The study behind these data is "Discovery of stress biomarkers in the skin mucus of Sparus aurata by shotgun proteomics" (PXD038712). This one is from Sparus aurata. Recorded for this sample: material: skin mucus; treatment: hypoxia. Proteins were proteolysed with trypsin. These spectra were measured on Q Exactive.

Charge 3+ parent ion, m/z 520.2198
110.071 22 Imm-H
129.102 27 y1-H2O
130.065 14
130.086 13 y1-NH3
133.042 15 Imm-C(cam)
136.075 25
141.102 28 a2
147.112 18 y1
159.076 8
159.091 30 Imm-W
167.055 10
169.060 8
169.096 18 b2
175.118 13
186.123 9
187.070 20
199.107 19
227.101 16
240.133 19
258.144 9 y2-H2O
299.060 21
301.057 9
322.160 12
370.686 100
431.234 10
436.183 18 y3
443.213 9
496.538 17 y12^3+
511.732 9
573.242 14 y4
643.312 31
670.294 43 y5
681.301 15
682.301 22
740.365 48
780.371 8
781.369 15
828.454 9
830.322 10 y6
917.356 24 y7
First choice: APEGTWSC(cam)PHC(cam)EK - 0.99
Modifications: carbamidomethylation on C8 and carbamidomethylation on C11
Calculated monoisotopic mass: 1557.6340 Da
Precursor error: +2.3 ppm
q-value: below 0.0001
Protein: Chromodomain helicase DNA binding protein 4a (CHD4, A0A671WNP1)
Taxon: Sparus aurata